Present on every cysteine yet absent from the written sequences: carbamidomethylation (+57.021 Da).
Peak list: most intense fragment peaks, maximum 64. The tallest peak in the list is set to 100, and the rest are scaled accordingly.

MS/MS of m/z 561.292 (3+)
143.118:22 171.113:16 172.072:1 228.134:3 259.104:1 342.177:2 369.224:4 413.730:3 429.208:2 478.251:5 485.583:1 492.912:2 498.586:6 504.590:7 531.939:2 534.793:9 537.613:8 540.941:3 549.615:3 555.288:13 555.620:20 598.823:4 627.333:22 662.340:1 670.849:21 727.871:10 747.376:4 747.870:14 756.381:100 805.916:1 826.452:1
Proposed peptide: AVGNSGQLEGSGGAKPPR
Match probability: 99%
Theoretical neutral mass: 1680.8543 Da
Explained intensity: 95%
Residues whose order the peaks leave open: G10-K15, P16-R18
Assigned peaks:
a2 143.118
b2 171.113
int GN 172.072
b3 228.134
int GNS 259.104
b4 342.177
y3 369.224
y9(2+) 413.730
b5 429.208
y10(2+) 478.251
y15(3+) 485.583
y16(3+) 504.590
y11(2+) 534.793
y17(3+) 537.613
p-18(3+) 555.288
p-17(3+) 555.620
y12(2+) 598.823
y13(2+) 627.333
y14-17(2+) 662.340
y14(2+) 670.849
y15(2+) 727.871
y16-18(2+) 747.376
y16-17(2+) 747.870
y16(2+) 756.381
y17(2+) 805.916
y9 826.452

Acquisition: Conditions of this sample: run type: standard. Peptide fragmentation: HCD. Sample: chemically synthesised peptides.